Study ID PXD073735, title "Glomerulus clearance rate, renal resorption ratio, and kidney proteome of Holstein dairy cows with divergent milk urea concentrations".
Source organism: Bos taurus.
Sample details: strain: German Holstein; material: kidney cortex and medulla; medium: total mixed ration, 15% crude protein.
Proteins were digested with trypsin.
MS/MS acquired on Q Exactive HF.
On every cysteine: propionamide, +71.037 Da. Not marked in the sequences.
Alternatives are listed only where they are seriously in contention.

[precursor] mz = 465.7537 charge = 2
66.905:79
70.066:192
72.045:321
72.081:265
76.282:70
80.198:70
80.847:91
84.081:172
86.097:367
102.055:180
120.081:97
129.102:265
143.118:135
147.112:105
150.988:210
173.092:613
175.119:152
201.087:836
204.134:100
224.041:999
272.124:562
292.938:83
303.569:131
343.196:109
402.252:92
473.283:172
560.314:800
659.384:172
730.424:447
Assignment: AEAKENLR (95%)
Theoretical neutral mass: 929.4930 Da; Protein's organism: Bos taurus; Residues the ladder does not order: A1-E2, K4-L7
Identified fragments: 84.081: Imm-K-NH3, 86.097: Imm-L/I, 102.055: Imm-E, 173.092: a2, 175.119: y1, 201.087: b2, 272.124: b3, 659.384: y5, 730.424: y6